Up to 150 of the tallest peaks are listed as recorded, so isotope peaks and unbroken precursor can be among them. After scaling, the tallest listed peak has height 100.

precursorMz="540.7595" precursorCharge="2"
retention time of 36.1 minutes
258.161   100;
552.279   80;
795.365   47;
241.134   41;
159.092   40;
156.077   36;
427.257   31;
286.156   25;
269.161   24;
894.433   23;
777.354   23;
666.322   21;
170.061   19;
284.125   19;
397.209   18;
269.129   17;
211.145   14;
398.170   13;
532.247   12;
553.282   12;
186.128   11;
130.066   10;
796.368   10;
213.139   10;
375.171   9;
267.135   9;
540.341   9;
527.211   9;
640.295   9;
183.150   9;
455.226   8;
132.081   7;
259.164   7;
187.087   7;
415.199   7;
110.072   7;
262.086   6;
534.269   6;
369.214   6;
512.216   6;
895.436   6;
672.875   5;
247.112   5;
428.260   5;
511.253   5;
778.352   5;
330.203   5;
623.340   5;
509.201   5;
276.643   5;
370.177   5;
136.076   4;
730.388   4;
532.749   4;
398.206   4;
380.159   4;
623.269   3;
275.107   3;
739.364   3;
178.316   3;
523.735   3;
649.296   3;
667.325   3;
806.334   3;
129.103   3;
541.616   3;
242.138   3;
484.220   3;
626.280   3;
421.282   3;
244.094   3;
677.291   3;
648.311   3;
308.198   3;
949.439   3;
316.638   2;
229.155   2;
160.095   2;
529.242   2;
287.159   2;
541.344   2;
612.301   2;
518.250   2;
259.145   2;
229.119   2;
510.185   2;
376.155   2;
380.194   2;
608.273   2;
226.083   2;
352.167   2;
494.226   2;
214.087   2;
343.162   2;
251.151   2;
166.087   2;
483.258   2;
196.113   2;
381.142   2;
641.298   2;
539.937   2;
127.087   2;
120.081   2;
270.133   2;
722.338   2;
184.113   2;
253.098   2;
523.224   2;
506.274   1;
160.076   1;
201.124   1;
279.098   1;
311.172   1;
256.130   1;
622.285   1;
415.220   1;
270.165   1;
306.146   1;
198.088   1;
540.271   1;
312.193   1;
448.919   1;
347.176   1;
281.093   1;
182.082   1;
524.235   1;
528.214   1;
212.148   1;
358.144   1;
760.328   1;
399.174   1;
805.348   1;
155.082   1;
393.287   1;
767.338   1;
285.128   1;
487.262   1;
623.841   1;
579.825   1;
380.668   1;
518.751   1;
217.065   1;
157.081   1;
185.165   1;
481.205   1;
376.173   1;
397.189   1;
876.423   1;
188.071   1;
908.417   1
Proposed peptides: {"WVENPGEIH": "99%"}
Modifications: none
Chemical formula: C49H69N13O15
Precursor neutral mass: 1079.504 Da
Peptide ends: one end was not made by the enzyme
Residues the ladder does not order: none
Peaks accounted for: 156.08: y1, 269.16: y2, 398.21: y3, 455.23: y4, 552.28: y5, 276.64: y5 2+, 666.32: y6, 795.37: y7, 894.43: y8, 286.16: b2, 415.20: b3, 529.24: b4, 251.15: y2-H2O, 380.19: y3-H2O, 534.27: y5-H2O, 648.31: y6-H2O, 649.30: y6-NH3, 777.35: y7-H2O, 876.42: y8-H2O, 397.19: b3-H2O, 512.22: b4-NH3, 908.42: b8-NH3, 258.16: a2, 532.25: prec-NH3 2+, 127.09: int(PG-CO), 155.08: int(PG), 201.12: int(VE-CO), 226.08: int(EN-H2O), 229.12: int(VE), 244.09: int(EN), 284.13: int(PGE), 343.16: int(VEN), 397.21: int(PGEI), 398.17: int(ENPG), 110.07: immonium H, 159.09: immonium W, 157.08: y1 13C, 160.10: immonium W 13C, 259.16: a2 13C, 270.17: y2 13C, 285.13: int(PGE) 13C, 287.16: b2 13C, 399.17: int(ENPG) 13C, 532.75: prec-NH3 2+ 13C, 553.28: y5 13C, 667.33: y6 13C, 778.35: y7-H2O 13C, 796.37: y7 13C, 895.44: y8 13C

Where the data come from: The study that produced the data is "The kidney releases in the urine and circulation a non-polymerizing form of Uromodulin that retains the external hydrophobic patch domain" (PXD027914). Sample species: Homo sapiens. Sample conditions: method: Orbitrap Fusion Lumos, chymotrypsin digest, EThcD. Digestion: chymotrypsin. Fragment ions were generated by HCD.